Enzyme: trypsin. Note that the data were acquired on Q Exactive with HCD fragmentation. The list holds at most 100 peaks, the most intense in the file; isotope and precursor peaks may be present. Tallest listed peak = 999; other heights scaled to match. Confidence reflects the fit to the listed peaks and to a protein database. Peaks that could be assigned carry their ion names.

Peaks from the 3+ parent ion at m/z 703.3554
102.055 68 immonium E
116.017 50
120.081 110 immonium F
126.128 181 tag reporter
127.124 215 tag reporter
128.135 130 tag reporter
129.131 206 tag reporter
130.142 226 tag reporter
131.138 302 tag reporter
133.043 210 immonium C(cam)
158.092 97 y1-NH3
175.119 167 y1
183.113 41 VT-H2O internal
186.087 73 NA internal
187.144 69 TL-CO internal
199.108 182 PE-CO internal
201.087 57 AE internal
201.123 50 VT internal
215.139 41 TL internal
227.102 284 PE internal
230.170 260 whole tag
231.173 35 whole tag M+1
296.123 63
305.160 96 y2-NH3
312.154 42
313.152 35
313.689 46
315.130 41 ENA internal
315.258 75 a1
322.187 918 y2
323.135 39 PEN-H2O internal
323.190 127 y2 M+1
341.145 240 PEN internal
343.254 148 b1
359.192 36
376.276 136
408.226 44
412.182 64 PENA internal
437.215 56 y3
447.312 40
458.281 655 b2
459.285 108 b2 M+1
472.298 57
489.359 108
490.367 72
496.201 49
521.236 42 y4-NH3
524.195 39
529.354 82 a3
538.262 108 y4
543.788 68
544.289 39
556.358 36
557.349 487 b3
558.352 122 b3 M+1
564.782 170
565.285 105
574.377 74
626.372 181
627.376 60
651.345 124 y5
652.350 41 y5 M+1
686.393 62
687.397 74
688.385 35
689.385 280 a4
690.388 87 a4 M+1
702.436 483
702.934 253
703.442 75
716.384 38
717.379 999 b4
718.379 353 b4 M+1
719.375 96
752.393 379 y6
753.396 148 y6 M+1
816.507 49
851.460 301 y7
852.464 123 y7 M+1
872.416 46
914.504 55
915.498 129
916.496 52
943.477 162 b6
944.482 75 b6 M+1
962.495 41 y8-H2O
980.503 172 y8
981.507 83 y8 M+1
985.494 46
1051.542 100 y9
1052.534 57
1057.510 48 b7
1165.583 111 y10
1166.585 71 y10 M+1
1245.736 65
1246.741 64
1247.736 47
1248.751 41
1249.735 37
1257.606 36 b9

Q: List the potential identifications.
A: (tmt)-IDVC(cam)PENAEVTLTDFR
ID confidence: 99%
Alternatives: none close

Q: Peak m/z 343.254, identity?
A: The m/z 343.254 peak is b1, meaning the first residue (I), charge 1+.

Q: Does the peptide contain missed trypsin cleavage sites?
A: No.

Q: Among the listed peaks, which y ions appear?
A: y1, y2, y3, y4, y5, y6, y7, y8, y9 and y10.